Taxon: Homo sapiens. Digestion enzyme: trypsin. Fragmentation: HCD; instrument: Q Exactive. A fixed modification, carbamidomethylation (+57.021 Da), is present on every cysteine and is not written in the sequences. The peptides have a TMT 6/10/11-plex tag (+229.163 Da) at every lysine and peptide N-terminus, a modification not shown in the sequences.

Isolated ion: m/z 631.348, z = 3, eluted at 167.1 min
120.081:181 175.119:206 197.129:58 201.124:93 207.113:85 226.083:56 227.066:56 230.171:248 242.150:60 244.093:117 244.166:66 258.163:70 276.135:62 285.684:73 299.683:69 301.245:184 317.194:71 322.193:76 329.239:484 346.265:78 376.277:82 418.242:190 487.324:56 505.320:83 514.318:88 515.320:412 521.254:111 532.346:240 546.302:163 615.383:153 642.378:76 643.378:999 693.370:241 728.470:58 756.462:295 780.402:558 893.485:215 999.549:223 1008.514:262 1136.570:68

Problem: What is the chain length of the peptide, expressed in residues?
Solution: Residues: 14.

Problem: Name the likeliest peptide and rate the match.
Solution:
1) VWQLQDLSFQTAAR - 0.99

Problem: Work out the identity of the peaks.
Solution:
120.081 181 Imm-F
175.119 206 y1
197.129 58 unknown
201.124 93 internal LS
207.113 85 unknown
226.083 56 unknown
227.066 56 unknown
230.171 248 whole tag
242.150 60 internal QL
244.093 117 internal QD
244.166 66 unknown
258.163 70 unknown
276.135 62 internal FQ
285.684 73 unknown
299.683 69 unknown
301.245 184 a1
317.194 71 y3
322.193 76 unknown
329.239 484 b1
346.265 78 unknown
376.277 82 unknown
418.242 190 y4
487.324 56 a2
505.320 83 unknown
514.318 88 unknown
515.320 412 b2
521.254 111 unknown
532.346 240 unknown
546.302 163 y5
615.383 153 a3
642.378 76 unknown
643.378 999 b3
693.370 241 y6
728.470 58 a4
756.462 295 b4
780.402 558 y7
893.485 215 y8
999.549 223 b6
1008.514 262 y9
1136.570 68 y10